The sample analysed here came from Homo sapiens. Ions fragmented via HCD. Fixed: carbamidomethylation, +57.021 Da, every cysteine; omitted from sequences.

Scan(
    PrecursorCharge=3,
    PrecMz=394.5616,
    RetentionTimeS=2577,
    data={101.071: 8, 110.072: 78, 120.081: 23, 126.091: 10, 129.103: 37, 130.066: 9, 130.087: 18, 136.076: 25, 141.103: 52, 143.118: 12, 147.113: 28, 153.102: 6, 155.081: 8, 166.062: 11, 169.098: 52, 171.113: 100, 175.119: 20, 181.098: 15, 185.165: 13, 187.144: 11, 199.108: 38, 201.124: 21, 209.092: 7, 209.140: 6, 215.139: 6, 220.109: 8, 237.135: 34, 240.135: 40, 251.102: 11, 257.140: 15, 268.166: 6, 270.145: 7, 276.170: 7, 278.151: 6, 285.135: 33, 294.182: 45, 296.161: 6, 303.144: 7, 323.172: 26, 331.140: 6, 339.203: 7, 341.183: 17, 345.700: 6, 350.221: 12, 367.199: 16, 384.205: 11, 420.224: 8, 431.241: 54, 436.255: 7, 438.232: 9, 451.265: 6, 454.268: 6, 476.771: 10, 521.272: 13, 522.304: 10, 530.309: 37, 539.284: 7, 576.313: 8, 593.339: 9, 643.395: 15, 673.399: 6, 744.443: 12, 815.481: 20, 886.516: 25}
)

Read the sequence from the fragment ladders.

The 3+ precursor at m/z 394.5616 corresponds to a neutral mass of 1180.663 Da.

y ions, from the C-terminus, starting at water plus a proton (19.018):
y1 147.113: +128.095 = K
y2 294.182: +147.069 = F
y3 431.241: +137.059 = H
y4 530.309: +99.068 = V
y5 643.395: +113.086 = L/I
y6 744.443: +101.048 = T
y7 815.481: +71.038 = A
y8 886.516: +71.035 = A
Step from the last y ion to MH+: 295.15 = residues left unassigned

Reading from the N-terminal end, the b series starts at a proton (1.007):
b2 199.108: +198.101 = a gap that may be P + T (this step gives no order)
b3 296.161: +97.053 = P
b4 367.199: +71.038 = A
b5 438.232: +71.033 = A
b6 539.284: +101.052 = T

That gives <198.101>PAATLVHFK; these steps do not settle the rest. Any L could be I.

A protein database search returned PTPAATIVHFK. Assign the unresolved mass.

PT weighs 198.100, for the gap of 198.101.
Peptide mass: 1180.660 Da (calculated).

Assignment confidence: 0.99
Fragment matches: 110.072 is immonium H | 120.081 is immonium F | 129.103 is y1-H2O | 130.087 is y1-NH3 | 141.103 is int. PA-CO | 147.113 is y1 | 169.098 is int. PA | 171.113 is a2 | 181.098 is b2-H2O | 187.144 is int. TI-CO | 199.108 is b2 | 209.140 is int. VH-CO | 215.139 is int. TI | 237.135 is int. VH | 240.135 is int. PAA | 257.140 is int. HF-CO | 268.166 is a3 | 270.145 is int. TPA | 276.170 is y2-H2O | 278.151 is b3-H2O | 285.135 is int. HF | 294.182 is y2 | 296.161 is b3 | 339.203 is a4 | 341.183 is int. TPAA | 350.221 is int. IVH | 367.199 is b4 | 384.205 is int. VHF | 420.224 is b5-H2O | 431.241 is y3 | 438.232 is b5 | 451.265 is int. TIVH | 454.268 is int. PAATI | 521.272 is b6-H2O | 530.309 is y4 | 539.284 is b6 | 643.395 is y5 | 744.443 is y6 | 815.481 is y7 | 886.516 is y8